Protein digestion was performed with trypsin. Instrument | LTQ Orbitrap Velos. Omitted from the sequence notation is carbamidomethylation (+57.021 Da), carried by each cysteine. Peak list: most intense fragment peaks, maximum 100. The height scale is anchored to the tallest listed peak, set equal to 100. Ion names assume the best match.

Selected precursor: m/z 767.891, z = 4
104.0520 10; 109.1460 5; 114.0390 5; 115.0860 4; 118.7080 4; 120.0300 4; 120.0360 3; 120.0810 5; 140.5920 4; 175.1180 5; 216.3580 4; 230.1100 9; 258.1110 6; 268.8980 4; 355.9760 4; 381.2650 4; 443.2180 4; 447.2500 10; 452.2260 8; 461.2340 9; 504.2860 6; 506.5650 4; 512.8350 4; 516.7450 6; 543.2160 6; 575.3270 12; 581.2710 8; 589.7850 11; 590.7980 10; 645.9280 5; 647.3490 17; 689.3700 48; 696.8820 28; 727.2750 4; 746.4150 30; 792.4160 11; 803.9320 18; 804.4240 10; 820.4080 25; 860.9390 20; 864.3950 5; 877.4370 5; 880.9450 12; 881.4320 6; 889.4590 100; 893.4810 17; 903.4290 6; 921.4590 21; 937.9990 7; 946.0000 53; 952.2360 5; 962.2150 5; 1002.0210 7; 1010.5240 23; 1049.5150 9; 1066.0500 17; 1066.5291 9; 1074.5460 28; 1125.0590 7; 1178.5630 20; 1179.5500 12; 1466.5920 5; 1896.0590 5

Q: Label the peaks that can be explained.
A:
* 175.1180 = y1 +R
* 893.4810 = y7
* 447.2500 = y7++
* 590.7980 = y10++ +TAD
* 647.3490 = y11++ +L
* 696.8820 = y12++ +V
* 746.4150 = y13++ +V
* 803.9320 = y14++ +D
* 860.9390 = y15++ +N
* 889.4590 = y16++ +G
* 946.0000 = y17++ +L
* 1010.5240 = y18++ +E
* 1074.5460 = y19++ +Q
* 1125.0590 = y20++ +T
* 504.2860 = b4
* 575.3270 = b5 +A
* 689.3700 = b6 +N
* 820.4080 = b7 +M
* 921.4590 = b8 +T
* 461.2340 = b8++
* 1049.5150 = b9 +Q
* 1178.5630 = b10 +E
* 589.7850 = b10++
* 880.9450 = y16-NH3++
* 1002.0210 = y18-NH3++
* 1066.0500 = y19-NH3++
* 452.2260 = b8-H2O++
* 516.7450 = b9-NH3++
* 581.2710 = b10-NH3++
* 792.4160 = a7
* 104.0520 = immonium M
* 120.0810 = immonium F

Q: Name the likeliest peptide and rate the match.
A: RSLFANMTQELGNDVVLTADAIYTNRR - 99%

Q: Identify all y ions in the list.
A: y1, y7, y10, y11, y12, y13, y14, y15, y16, y17, y18, y19 and y20.

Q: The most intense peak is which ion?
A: The signal at m/z 889.4590 is annotated y16++: the last 16 residues (GNDVVLTADAIYTNRR), charge 2+.